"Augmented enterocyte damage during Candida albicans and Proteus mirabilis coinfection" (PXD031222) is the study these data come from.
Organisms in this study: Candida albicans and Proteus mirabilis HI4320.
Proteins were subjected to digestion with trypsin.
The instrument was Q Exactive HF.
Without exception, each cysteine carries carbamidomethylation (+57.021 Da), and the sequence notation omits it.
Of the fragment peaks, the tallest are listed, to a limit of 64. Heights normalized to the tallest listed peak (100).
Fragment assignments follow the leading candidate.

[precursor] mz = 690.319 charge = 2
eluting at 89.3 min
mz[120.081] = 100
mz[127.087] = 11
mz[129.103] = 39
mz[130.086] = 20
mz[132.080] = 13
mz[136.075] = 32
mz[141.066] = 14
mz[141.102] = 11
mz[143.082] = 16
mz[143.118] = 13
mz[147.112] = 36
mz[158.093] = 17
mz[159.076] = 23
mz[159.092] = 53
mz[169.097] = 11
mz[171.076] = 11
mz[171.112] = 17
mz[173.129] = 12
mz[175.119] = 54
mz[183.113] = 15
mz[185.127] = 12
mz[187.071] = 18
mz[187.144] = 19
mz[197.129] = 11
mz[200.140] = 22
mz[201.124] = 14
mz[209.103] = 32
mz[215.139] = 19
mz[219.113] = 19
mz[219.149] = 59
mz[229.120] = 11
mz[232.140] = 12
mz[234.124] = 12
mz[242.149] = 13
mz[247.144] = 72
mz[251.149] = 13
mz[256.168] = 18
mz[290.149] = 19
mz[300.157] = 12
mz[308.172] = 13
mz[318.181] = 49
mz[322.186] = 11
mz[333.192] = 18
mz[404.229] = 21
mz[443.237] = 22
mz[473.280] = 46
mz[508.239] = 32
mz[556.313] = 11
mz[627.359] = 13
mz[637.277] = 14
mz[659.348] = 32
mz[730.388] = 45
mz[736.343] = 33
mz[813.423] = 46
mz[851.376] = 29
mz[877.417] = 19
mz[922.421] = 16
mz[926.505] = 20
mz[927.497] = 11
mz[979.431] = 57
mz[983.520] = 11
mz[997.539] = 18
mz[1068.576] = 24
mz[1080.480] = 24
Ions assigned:
- 175.119: y1+
- 508.239: y4+
- 637.277: y5+
- 736.343: y6+
- 851.376: y7+
- 922.421: y8+
- 979.431: y9+
- 1080.480: y10+
- 187.071: b2+
- 300.157: b3+
- 158.093: y1-NH3+
- 159.076: a2+
Proposed peptide: ADLTGADVEAMMR (confident)
PTMs: none; Cleavages seen: 9 of 12; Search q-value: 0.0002; From protein: Large ribosomal subunit protein uL11 (rplK, B4EYV3); Organism: Proteus mirabilis; Measured neutral mass: 1378.623 Da